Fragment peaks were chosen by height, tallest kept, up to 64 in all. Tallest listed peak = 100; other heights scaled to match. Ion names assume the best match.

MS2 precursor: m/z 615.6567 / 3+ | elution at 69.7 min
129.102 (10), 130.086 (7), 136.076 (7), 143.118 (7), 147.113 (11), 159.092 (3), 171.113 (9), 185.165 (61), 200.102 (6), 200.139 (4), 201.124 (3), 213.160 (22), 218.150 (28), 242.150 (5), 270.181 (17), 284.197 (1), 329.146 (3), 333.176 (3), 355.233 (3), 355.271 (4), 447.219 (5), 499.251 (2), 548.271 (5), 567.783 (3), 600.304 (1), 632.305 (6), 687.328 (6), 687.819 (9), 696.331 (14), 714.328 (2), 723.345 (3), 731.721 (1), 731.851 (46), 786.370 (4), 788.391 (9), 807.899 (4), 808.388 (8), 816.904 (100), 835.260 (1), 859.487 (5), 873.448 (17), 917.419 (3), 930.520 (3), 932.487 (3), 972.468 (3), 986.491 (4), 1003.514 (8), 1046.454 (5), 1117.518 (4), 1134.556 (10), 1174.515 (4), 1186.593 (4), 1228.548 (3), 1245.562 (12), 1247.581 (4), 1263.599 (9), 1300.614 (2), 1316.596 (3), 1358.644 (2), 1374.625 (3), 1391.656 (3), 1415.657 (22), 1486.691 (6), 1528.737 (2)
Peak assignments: 147.113 = y(1) +K | 218.150 = y(2) +A | 333.176 = y(3) +D | 447.219 = y(4) +N | 548.271 = y(5) +T | 932.487 = y(8) +DRL | 1003.514 = y(9) +A | 1134.556 = y(10) +M | 567.783 = y(10)++ | 1263.599 = y(11) +E | 632.305 = y(11)++ | 1391.656 = y(12) +Q | 696.331 = y(12)++ | 731.851 = y(13)++ +A | 788.391 = y(14)++ +L | 816.904 = y(15)++ +G | 873.448 = y(16)++ +L | 213.160 = b(2) +VL | 270.181 = b(3) +G | 129.102 = y(1)-H2O | 130.086 = y(1)-NH3 | 200.139 = y(2)-H2O | 201.124 = y(2)-NH3 | 986.491 = y(9)-NH3 | 1374.625 = y(12)-NH3 | 687.328 = y(12)-H2O++ | 687.819 = y(12)-NH3++ | 723.345 = y(13)-NH3++ | 807.899 = y(15)-H2O++ | 808.388 = y(15)-NH3++ | 185.165 = a(2) | 143.118 = internal LG-CO | 171.113 = internal LG | 200.102 = internal AQ | 242.150 = internal GLA | 284.197 = internal LGL | 329.146 = internal AQE | 355.233 = internal LGLA
Peptide call: VLGLAQEMADRLTNDAK (prob. 0.99)
Mods: none
Intensity explained: 81%
Bonds covered: 14 of 16
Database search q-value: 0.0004
Neutral mass: 1843.948 Da

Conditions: The protease used was trypsin. Fragmentation was carried out by HCD, with Q Exactive as the instrument.